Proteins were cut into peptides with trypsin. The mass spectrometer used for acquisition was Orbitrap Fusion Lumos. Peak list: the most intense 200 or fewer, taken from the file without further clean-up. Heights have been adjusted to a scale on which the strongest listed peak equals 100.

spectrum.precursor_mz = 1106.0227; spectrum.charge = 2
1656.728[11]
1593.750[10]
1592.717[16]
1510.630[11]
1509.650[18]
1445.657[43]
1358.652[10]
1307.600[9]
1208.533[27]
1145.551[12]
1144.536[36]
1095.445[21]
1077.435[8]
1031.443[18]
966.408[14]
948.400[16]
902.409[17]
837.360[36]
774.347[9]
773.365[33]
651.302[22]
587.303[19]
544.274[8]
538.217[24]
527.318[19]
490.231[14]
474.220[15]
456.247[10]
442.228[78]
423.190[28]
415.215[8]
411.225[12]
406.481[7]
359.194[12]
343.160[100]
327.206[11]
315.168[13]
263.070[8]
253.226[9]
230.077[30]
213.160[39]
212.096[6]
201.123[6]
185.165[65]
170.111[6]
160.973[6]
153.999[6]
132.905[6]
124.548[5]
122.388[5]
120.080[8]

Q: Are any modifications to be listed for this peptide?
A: Yes - oxidation on M17.

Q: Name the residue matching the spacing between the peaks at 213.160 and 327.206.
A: The residue mass of asparagine (N) is 114.043, which matches the gap of 114.046.

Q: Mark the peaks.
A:
y3 +M[Oxidation]EK: 423.19
y4 +D: 538.22
y5 +L: 651.30
y7 +GE: 837.36
y8 +E: 966.41
y9 +E: 1095.45
y10 +L: 1208.53
y11 +V: 1307.60
y13 +SD: 1509.65
y14 +F: 1656.73
b2 +VI: 213.16
b3 +N: 327.21
b4 +D: 442.23
y3-CH4SO: 359.19
y4-CH4SO: 474.22
y5-CH4SO: 587.30
y7-CH4SO: 773.37
y8-CH4SO: 902.41
y8-H2O: 948.40
y9-H2O: 1077.44
y10-CH4SO: 1144.54
y13-CH4SO: 1445.66
a2: 185.17
internal ND: 230.08
internal DM[Oxidation]: 263.07
internal IND: 343.16
internal SDVL: 415.22
internal INDL: 456.25
internal NDLF: 490.23
imm F: 120.08

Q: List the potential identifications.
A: VINDLFSDVLEEGELDM[Oxidation]EK
Posterior probability: 99%
Alternative assignments: none in contention

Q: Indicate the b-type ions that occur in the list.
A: b2, b3 and b4.